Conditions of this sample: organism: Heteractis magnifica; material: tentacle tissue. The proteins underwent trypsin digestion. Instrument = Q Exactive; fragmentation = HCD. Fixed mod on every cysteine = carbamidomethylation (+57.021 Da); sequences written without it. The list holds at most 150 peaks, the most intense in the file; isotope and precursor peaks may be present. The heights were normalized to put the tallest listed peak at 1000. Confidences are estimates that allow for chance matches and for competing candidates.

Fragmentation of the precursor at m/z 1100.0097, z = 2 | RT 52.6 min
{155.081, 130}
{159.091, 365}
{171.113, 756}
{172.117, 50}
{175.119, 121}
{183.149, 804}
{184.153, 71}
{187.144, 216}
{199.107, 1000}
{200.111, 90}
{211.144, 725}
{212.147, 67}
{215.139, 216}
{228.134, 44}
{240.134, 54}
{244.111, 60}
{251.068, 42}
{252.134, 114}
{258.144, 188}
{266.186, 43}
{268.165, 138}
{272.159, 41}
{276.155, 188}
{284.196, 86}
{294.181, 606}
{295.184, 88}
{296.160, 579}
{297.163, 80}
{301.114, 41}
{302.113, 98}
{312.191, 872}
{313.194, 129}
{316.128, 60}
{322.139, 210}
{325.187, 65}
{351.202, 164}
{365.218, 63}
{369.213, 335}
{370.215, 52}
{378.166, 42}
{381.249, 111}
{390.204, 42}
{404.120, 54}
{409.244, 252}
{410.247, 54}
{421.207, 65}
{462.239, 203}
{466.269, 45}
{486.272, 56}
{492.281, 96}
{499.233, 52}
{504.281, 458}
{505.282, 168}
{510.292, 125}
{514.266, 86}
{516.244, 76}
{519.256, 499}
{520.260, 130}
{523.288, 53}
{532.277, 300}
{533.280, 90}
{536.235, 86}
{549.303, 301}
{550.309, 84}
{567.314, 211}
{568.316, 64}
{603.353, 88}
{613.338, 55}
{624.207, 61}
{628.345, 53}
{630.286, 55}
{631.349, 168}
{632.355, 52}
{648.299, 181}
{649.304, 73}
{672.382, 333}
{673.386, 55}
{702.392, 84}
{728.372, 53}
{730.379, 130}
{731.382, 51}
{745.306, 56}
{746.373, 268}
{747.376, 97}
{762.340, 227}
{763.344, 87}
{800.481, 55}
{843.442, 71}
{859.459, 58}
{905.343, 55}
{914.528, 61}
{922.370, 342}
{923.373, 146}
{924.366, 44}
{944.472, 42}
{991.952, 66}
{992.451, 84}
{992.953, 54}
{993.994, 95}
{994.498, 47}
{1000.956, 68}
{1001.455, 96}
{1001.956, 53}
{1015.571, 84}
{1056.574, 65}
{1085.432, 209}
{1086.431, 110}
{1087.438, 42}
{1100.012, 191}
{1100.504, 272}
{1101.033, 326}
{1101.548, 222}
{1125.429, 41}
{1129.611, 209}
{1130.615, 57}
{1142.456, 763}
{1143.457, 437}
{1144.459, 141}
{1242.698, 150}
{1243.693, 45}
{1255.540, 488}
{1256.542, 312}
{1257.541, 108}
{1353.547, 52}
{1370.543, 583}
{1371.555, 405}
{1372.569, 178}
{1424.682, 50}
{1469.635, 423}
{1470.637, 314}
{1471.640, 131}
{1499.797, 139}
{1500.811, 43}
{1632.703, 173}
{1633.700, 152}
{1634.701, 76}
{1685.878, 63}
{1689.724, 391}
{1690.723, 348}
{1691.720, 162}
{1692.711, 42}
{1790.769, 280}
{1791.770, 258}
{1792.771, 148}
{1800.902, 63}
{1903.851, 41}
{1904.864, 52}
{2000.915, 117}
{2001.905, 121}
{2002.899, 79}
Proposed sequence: [Delta:H(2)C(2)]-TAPLTGYVDLGYCNEGWEK [0.90]
Cleavages seen: 15 of 18
Order not shown by the fragments: T1-A2, V8-D9, E18-K19
Assigned peaks:
  159.091 imm(W)
  171.113 a_2
  172.117 a_2 isotope
  183.149 PL-28 internal
  184.153 PL-28 internal isotope
  187.144 LT-28 internal
  199.107 b_2
  200.111 b_2 isotope
  211.144 PL internal
  212.147 PL internal isotope
  215.139 LT internal
  258.144 y_2-18
  268.165 a_3
  272.159 LTG internal
  276.155 y_2
  294.181 PLT-18 internal
  295.184 PLT-18 internal isotope
  296.160 b_3
  297.163 b_3 isotope
  301.114 NEG internal
  312.191 PLT internal
  313.194 PLT internal isotope
  316.128 WE internal
  322.139 TGY internal
  369.213 PLTG internal
  370.215 PLTG internal isotope
  378.166 YVD internal
  381.249 a_4
  409.244 b_4
  410.247 b_4 isotope
  421.207 TGYV internal
  462.239 y_3
  492.281 b_5-18
  510.292 b_5
  519.256 y_4
  520.260 y_4 isotope
  532.277 PLTGY internal
  533.280 PLTGY internal isotope
  549.303 b_6-18
  550.309 b_6-18 isotope
  567.314 b_6
  568.316 b_6 isotope
  630.286 y_5-18
  631.349 PLTGYV internal
  632.355 PLTGYV internal isotope
  648.299 y_5
  649.304 y_5 isotope
  730.379 b_7
  731.382 b_7 isotope
  762.340 y_6
  763.344 y_6 isotope
  905.343 y_7-17
  922.370 y_7
  923.373 y_7 isotope
  944.472 b_9
  991.952 y_17-18(2+)
  992.451 y_17-18(2+) isotope
  992.953 y_17-18(2+) 2nd isotope
  1000.956 y_17(2+)
  1001.455 y_17(2+) isotope
  1001.956 y_17(2+) 2nd isotope
  1085.432 y_8
  1086.431 y_8 isotope
  1087.438 y_8 2nd isotope
  1100.012 parent(2+)
  1100.504 parent(2+) isotope
  1125.429 y_9-17
  1142.456 y_9
  1143.457 y_9 isotope
  1144.459 y_9 2nd isotope
  1255.540 y_10
  1256.542 y_10 isotope
  1257.541 y_10 2nd isotope
  1353.547 y_11-17
  1469.635 y_12
  1470.637 y_12 isotope
  1471.640 y_12 2nd isotope
  1632.703 y_13
  1633.700 y_13 isotope
  1634.701 y_13 2nd isotope
  1689.724 y_14
  1690.723 y_14 isotope
  1691.720 y_14 2nd isotope
  1692.711 y_14 3rd isotope
  1790.769 y_15
  1791.770 y_15 isotope
  1792.771 y_15 2nd isotope
  1903.851 y_16
  1904.864 y_16 isotope
  2000.915 y_17
  2001.905 y_17 isotope
  2002.899 y_17 2nd isotope